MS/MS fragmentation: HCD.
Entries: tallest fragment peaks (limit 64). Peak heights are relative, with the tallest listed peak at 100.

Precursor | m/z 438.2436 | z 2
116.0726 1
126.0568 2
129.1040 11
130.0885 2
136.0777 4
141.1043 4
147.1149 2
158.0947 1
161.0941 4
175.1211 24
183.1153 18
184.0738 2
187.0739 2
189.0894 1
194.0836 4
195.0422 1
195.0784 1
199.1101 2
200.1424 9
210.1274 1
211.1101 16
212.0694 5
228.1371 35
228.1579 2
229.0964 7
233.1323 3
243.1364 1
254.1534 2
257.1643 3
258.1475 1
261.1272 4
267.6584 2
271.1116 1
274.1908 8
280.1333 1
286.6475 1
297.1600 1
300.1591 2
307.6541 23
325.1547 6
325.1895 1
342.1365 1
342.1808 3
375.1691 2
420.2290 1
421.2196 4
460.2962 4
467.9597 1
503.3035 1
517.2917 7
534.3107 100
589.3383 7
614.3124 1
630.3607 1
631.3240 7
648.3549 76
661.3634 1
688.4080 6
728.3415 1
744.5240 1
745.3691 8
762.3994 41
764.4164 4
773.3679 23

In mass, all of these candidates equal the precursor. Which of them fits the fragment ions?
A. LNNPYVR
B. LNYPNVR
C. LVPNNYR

Candidate A.

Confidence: 98%
Ions assigned:
136.0777	immonium Y
158.0947	y1-NH3
175.1211	y1
200.1424	a2
210.1274	b2-H2O
211.1101	b2-NH3
228.1371	b2
229.0964	internal NN
233.1323	internal PY-CO
257.1643	y2-NH3
261.1272	internal PY
267.6584	y4++
274.1908	y2
325.1547	b3-NH3
342.1808	b3
375.1691	internal NPY
420.2290	y3-NH3
534.3107	y4
631.3240	y5-NH3
648.3549	y5
745.3691	y6-NH3
762.3994	y6